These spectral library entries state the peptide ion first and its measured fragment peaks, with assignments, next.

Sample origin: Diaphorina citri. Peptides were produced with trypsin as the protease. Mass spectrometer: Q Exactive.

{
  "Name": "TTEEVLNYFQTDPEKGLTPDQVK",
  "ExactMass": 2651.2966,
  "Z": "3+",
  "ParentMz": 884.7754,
  "Mz": [183.112, 185.092, 185.165, 197.128, 201.124, 203.102, 213.087, 223.108, 227.102, 228.134, 229.117, 231.097, 241.081, 250.119, 259.091, 276.134, 278.114, 314.134, 332.147, 341.147, 357.213, 358.160, 360.140, 374.241, 425.180, 433.198, 443.177, 459.208, 461.187, 532.253, 560.258, 586.319, 606.332, 687.368, 778.901, 851.934, 857.473, 877.449, 933.470, 933.970, 934.454, 982.474, 986.546, 990.495, 990.986, 1038.515, 1047.038, 1047.532, 1053.022, 1092.553, 1096.555, 1097.563, 1161.582, 1162.577, 1211.656, 1226.096, 1263.600, 1264.624, 1427.741, 1428.754, 1539.740, 1555.778, 1556.765, 1557.768],
  "rel_int": [0.15, 0.74, 0.18, 0.14, 0.18, 0.48, 0.19, 0.16, 0.15, 0.23, 0.16, 0.36, 0.16, 0.18, 0.44, 0.15, 0.19, 0.56, 0.15, 0.28, 0.20, 0.20, 0.28, 0.16, 0.19, 0.14, 0.39, 0.14, 0.63, 0.16, 0.20, 0.74, 0.28, 0.30, 0.14, 0.42, 0.30, 0.21, 0.21, 0.54, 0.23, 0.15, 0.17, 0.47, 0.84, 0.14, 0.65, 1.00, 0.16, 0.15, 0.19, 0.41, 0.21, 0.27, 0.64, 0.22, 0.15, 0.17, 0.19, 0.19, 0.14, 0.14, 0.15, 0.16],
  "ion": ["", "b2-H2O", "", "", "int EV-CO", "b2", "int DP", "", "int PE", "int LN", "int EV", "int TE", "int EE-H2O", "int NY-CO", "int EE", "int FQ", "int NY", "b3-H2O", "b3", "int PDQ", "y3-NH3", "int EEV", "int TEE", "y3", "int NYF", "", "b4-H2O", "int TEEV", "b4", "", "b5", "y5", "y11++", "y6", "", "y15++", "y8", "", "y16++", "", "", "", "", "y17++", "", "y18-NH3++", "y18++", "y18++ 13C", "", "", "y19++", "", "", "", "y11", "", "", "", "y13", "y13 13C", "", "y14", "", ""]
}
Assignment confidence: near certain, 99%

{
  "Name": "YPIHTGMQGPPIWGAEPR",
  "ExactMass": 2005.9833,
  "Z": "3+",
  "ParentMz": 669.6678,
  "Mz": [139.807, 141.102, 155.081, 159.092, 175.119, 183.149, 197.128, 200.139, 201.124, 201.139, 207.876, 211.143, 212.139, 212.762, 229.088, 229.118, 249.160, 252.136, 254.150, 255.144, 272.171, 325.186, 349.667, 438.270, 472.257, 493.231, 506.269, 511.774, 529.272, 541.757, 556.310, 561.264, 674.348, 715.352, 751.383, 787.427, 800.376, 822.397, 828.434, 858.468, 925.488, 928.456, 940.414, 968.438, 985.461, 1014.545, 1022.546, 1079.558, 1097.923, 1111.607, 1261.632, 1292.646, 1816.689],
  "rel_int": [0.03, 0.04, 0.15, 0.19, 0.10, 0.14, 0.09, 0.23, 0.30, 0.04, 0.04, 0.06, 0.05, 0.05, 0.05, 0.11, 0.07, 0.05, 0.11, 0.13, 0.65, 0.10, 0.09, 0.09, 0.10, 0.10, 0.07, 0.15, 0.62, 0.17, 0.36, 0.09, 0.12, 1.00, 0.09, 0.08, 0.09, 0.13, 0.16, 0.10, 0.72, 0.07, 0.07, 0.08, 0.43, 0.08, 0.07, 0.08, 0.08, 0.23, 0.07, 0.11, 0.08],
  "ion": ["", "", "int GP", "W immonium", "y1", "int PI-CO", "", "", "", "", "", "int PI", "", "", "", "", "", "int GPP", "", "y2-NH3", "y2", "", "y6-NH3++", "", "", "b9++", "int PIHTG", "y9++", "y5", "b10++", "", "", "", "y6", "", "", "b7", "", "y7", "", "y8", "", "", "b9-NH3", "b9", "", "y9", "y10", "", "", "", "b12", ""]
}
Assignment confidence: near certain, 99%

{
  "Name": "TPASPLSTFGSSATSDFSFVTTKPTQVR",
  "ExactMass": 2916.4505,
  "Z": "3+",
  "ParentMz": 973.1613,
  "Mz": [235.107, 238.119, 252.134, 256.129, 270.145, 298.176, 339.166, 357.177, 466.271, 515.309, 515.803, 567.313, 600.347, 654.351, 728.438, 829.490, 854.433, 854.765, 855.427, 883.778, 893.452, 914.499, 930.535, 935.438, 936.470, 936.974, 939.803, 961.812, 967.484, 968.152, 979.986, 980.489, 1008.499, 1009.008, 1029.601, 1082.045, 1082.536, 1101.037, 1101.528, 1115.529, 1132.559, 1133.060, 1151.516, 1176.084, 1176.576, 1177.651, 1232.617, 1263.714, 1265.693, 1272.638, 1281.163, 1281.651, 1324.688, 1325.150, 1360.189, 1410.780, 1411.775, 1508.737, 1525.782, 1613.818, 1688.878, 1713.884, 1871.929, 2781.032],
  "rel_int": [0.08, 0.09, 0.18, 0.16, 0.30, 0.13, 0.28, 0.53, 0.10, 0.08, 0.10, 0.14, 1.00, 0.10, 0.24, 0.28, 0.10, 0.31, 0.11, 0.14, 0.08, 0.16, 0.71, 0.08, 0.09, 0.13, 0.10, 0.09, 0.18, 0.10, 0.09, 0.14, 0.25, 0.45, 0.37, 0.25, 0.41, 0.10, 0.16, 0.08, 0.18, 0.34, 0.08, 0.23, 0.47, 0.18, 0.11, 0.30, 0.08, 0.16, 0.42, 0.85, 0.08, 0.11, 0.10, 0.10, 0.12, 0.08, 0.10, 0.08, 0.09, 0.08, 0.10, 0.08],
  "ion": ["int FS", "int PAS-H2O", "b3-H2O", "int PAS", "b3", "int SPL", "b4-H2O", "b4", "", "y9++", "", "b6", "y5", "b7", "y6", "y7", "", "", "", "", "", "", "y8", "", "y17++", "y17++ 13C", "", "", "p-NH3+++", "", "y18++", "y18++ 13C", "y19++", "y19++ 13C", "y9", "y20++", "", "", "", "b12-H2O", "y21++", "y21++ 13C", "", "y22++", "y22++ 13C", "", "y23++", "y11", "", "y24-NH3++", "y24++", "", "y25++", "", "y26++", "y12", "y12 13C", "", "y13", "", "", "y15", "y17", ""]
}
Assignment confidence: near certain, 99%